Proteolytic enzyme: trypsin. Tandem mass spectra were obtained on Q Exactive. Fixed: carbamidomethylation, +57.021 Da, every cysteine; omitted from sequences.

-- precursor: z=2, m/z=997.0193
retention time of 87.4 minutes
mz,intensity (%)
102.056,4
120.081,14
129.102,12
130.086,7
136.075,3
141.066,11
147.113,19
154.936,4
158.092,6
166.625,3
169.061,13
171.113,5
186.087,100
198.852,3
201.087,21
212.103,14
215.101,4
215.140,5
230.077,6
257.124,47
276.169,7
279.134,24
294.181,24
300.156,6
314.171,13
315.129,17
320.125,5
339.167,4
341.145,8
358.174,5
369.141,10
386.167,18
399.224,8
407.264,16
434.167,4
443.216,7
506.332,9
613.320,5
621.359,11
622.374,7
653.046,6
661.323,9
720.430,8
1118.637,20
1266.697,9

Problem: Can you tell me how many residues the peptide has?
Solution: The peptide is 18 residues long.

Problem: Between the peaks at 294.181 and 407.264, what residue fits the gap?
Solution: They sit 113.083 apart, and that matches leucine or isoleucine (L/I) (residue mass 113.084).

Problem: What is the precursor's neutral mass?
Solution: Evaluating 2 × (m/z − 1.00728) gives 1992.024 Da.

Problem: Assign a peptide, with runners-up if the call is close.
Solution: ANAELNDFGIEVVDVIFK, secure

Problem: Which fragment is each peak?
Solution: 186.087 b2, 257.124 b3, 294.181 y2, 201.087 internal-AE, 1118.637 y10, 147.113 y1, 386.167 b4, 315.129 internal-NAE, 407.264 y3, 120.081 imm(F), 169.061 b2-NH3, 314.171 internal-AEL, 129.102 y1-H2O, 621.359 y5, 369.141 b4-NH3, 506.332 y4, 720.430 y6, 399.224 internal-GIEV, 443.216 internal-EVVD, 130.086 y1-NH3, 276.169 y2-H2O, 158.092 a2, 230.077 internal-ND, 300.156 internal-GIE, 358.174 a4, 171.113 internal-GI, 320.125 internal-DFG, 434.167 internal-NDFG, 215.101 internal-VD, 102.056 imm(E)

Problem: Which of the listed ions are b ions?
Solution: b2, b3 and b4.